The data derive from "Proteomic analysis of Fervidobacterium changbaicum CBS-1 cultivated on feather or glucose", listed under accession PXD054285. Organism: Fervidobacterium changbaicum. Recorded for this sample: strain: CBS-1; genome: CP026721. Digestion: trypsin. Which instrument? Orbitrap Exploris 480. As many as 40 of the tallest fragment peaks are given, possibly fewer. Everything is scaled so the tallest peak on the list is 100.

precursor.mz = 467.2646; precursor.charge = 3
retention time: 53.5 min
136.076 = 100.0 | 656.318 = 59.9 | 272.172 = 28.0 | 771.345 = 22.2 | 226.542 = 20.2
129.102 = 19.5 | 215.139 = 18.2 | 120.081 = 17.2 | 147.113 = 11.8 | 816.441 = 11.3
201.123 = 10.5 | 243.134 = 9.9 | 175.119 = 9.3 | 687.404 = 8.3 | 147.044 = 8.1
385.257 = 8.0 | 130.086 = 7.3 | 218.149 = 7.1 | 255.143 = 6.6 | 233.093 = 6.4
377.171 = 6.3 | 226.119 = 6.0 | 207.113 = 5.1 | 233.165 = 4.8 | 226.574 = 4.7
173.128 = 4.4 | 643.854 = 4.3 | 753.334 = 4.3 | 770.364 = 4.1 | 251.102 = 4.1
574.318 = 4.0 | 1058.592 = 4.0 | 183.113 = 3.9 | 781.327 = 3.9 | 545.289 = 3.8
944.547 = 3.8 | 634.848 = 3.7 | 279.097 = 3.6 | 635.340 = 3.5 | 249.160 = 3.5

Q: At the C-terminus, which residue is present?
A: Lysine, i.e. K.

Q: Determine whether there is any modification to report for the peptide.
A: Negative.

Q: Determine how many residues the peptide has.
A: The peptide has 12 residues.

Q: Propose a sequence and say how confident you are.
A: IEVNKELENLAK
Match probability: 99%

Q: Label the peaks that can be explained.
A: 129.102 = y1-H2O, 130.086 = y1-NH3, 147.113 = y1, 201.123 = y2-NH3, 215.139 = a2, 218.149 = y2, 243.134 = b2, 574.318 = y5, 634.848 = y11-H2O 2+, 635.340 = y11-NH3 2+, 643.854 = y11 2+, 687.404 = y6, 816.441 = y7, 944.547 = y8, 1058.592 = y9

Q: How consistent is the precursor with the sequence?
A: Theoretical m/z 467.2646; mass error +0.1 ppm.

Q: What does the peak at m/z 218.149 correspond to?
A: The m/z 218.149 peak is y2, meaning the last 2 residues (AK), charge 1+.

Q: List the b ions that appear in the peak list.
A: b2.

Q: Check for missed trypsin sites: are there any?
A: 1 in total, after K5.